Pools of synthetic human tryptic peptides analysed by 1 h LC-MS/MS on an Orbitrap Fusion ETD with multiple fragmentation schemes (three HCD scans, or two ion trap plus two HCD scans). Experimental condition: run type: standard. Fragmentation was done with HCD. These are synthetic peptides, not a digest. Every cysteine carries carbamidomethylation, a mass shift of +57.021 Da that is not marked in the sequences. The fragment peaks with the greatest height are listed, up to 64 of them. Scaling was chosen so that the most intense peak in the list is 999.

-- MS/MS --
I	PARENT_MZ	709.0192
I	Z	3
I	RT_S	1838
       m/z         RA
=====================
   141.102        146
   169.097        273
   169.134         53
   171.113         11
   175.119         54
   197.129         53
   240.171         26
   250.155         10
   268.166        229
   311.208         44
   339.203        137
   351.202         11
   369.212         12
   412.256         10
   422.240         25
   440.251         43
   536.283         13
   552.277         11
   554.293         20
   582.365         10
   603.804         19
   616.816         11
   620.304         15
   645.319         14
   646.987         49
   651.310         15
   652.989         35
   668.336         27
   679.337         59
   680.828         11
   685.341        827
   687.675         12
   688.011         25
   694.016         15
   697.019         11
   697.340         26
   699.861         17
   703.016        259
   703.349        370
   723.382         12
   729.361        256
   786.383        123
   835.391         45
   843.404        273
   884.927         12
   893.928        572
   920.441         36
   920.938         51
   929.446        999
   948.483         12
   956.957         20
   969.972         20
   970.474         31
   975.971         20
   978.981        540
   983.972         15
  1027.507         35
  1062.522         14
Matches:
1. APVATNNPAWAVQEETRDR (99%)
Modified residues: none
Molecular formula: C90H141N29O31
Calculated monoisotopic mass: 2124.0348 Da
Share of listed intensity explained: 93%
Measured neutral mass: 2124.036 Da
Peaks accounted for:
- 141.102: a2
- 169.097: b2
- 169.134: int(PV-CO)
- 171.113: int(VA)
- 175.119: y1
- 197.129: int(PV)
- 240.171: a3
- 250.155: b3-H2O
- 268.166: b3
- 311.208: a4
- 339.203: b4
- 369.212: int(PVAT)
- 412.256: a5
- 422.240: b5-H2O
- 440.251: b5
- 536.283: b6-H2O
- 552.277: y9++
- 554.293: b6
- 645.319: y10++
- 651.310: b7-NH3
- 652.989: y17+++
- 668.336: b7
- 680.828: y11++
- 685.341: y18+++
- 703.016: parent-H2O+++
- 703.349: parent-NH3+++
- 729.361: y12++
- 786.383: y13++
- 843.404: y14++
- 884.927: y15-H2O++
- 893.928: y15++
- 920.441: y16-H2O++
- 920.938: y16-NH3++
- 929.446: y16++
- 969.972: y17-H2O++
- 970.474: y17-NH3++
- 975.971: b18++
- 978.981: y17++
- 1027.507: y18++